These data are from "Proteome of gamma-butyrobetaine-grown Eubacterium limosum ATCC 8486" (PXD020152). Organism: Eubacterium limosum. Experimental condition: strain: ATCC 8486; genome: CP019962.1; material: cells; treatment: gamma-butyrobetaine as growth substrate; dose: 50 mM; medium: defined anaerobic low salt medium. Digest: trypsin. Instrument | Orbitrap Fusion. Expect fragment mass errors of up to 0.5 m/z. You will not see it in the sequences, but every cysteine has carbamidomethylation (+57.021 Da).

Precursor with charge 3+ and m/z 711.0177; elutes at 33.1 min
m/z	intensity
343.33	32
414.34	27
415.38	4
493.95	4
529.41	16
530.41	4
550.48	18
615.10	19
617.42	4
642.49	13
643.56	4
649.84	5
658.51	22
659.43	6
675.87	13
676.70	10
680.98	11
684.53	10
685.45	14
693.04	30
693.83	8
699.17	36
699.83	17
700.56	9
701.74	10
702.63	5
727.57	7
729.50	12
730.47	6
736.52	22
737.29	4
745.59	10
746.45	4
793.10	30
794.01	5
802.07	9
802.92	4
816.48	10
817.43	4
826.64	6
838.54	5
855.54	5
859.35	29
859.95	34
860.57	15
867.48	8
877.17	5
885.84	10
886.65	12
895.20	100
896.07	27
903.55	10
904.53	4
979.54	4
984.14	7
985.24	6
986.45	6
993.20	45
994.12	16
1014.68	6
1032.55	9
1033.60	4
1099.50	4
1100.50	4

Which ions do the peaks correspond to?
895.20 b16(2+); 993.20 b18(2+); 343.33 y3; 693.04 b12-H2O(2+); 793.10 b14-H2O(2+); 859.35 b15(2+); 414.34 y4; 736.52 b13-H2O(2+); 658.51 b11(2+); 615.10 b10(2+); 550.48 b9(2+); 529.41 y5; 642.49 y6; 729.50 y7; 745.59 b13(2+); 816.48 y8; 903.55 y9; 1032.55 y10; 802.07 b14(2+); 984.14 b18-H2O(2+); 986.45 b8; 730.47 y7 iso1; 855.54 b7; 838.54 b7-NH3; 643.56 y6 iso1; 415.38 y4 iso1; 1033.60 y10 iso1; 1099.50 b9; 817.43 y8 iso1; 530.41 y5 iso1; 904.53 y9 iso1; 493.95 b8(2+)

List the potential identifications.
HFAEIQEMIESSSLDAPVK, probability 99%